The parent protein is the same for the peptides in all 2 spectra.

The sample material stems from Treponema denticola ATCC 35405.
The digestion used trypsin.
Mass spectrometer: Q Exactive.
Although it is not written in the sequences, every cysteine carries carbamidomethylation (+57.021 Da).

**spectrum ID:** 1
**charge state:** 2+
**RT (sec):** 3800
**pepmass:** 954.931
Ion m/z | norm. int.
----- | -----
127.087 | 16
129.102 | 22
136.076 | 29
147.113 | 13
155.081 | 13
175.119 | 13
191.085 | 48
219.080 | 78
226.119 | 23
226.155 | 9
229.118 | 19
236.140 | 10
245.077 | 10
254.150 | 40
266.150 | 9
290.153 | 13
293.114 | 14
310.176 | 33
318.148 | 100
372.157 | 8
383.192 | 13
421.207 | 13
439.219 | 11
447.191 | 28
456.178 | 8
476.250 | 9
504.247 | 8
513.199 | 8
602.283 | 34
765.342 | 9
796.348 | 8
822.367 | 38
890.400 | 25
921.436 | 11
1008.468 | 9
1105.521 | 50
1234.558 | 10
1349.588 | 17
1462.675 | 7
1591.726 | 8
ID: M(+15.99)AVEIDEPSVGYYEYK
Confidence: secure
Competing matches: none
Peak assignments:
* 147.113 = y1+
* 310.176 = y2+
* 439.219 = y3+
* 602.283 = y4+
* 765.342 = y5+
* 822.367 = y6+
* 921.436 = y7+
* 1008.468 = y8+
* 1105.521 = y9+
* 1234.558 = y10+
* 1349.588 = y11+
* 1462.675 = y12+
* 1591.726 = y13+
* 219.080 = b2+
* 318.148 = b3+
* 447.191 = b4+
* 129.102 = y1-H2O+
* 421.207 = y3-H2O+
* 155.081 = b2-CH4SO+
* 254.150 = b3-CH4SO+
* 383.192 = b4-CH4SO+
* 191.085 = a2+
* 290.153 = a3+
* 229.118 = internal VE
* 245.077 = internal DE
* 293.114 = internal YE
* 456.178 = internal YYE
* 504.247 = internal PSVGY
* 513.199 = internal GYYE
* 136.076 = Imm-Y

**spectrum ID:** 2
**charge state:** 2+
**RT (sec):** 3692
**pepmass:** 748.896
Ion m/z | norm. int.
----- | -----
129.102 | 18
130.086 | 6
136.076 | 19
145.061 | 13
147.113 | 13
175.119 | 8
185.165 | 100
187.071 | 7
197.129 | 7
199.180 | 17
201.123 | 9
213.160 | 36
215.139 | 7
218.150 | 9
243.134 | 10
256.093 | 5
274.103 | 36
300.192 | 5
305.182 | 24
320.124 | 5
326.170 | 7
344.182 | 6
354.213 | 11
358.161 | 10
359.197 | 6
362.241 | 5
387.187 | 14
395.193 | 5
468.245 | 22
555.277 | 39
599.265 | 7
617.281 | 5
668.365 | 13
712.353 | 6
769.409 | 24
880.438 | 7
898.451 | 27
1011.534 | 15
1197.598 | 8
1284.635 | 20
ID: VLSGEIETLSYSAK
Confidence: secure
Competing matches: none
Peak assignments:
* 147.113 = y1+
* 218.150 = y2+
* 305.182 = y3+
* 468.245 = y4+
* 555.277 = y5+
* 668.365 = y6+
* 769.409 = y7+
* 898.451 = y8+
* 1011.534 = y9+
* 1197.598 = y11+
* 1284.635 = y12+
* 213.160 = b2+
* 300.192 = b3+
* 129.102 = y1-H2O+
* 130.086 = y1-NH3+
* 201.123 = y2-NH3+
* 880.438 = y8-H2O+
* 185.165 = a2+
* 145.061 = internal SG
* 187.071 = internal GE
* 197.129 = internal TL-H2O
* 215.139 = internal TL
* 243.134 = internal EI
* 256.093 = internal SGE-H2O
* 274.103 = internal SGE
* 326.170 = internal IET-H2O
* 344.182 = internal IET
* 387.187 = internal LSGE
* 136.076 = Imm-Y

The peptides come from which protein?
Methyl-accepting chemotaxis protein (TDE_2549, Q73JZ0).

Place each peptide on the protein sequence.
MAVEIDEPSVGYYEYK (239-254), VLSGEIETLSYSAK (563-576).

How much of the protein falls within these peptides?
30 of the 699 residues, or 4%.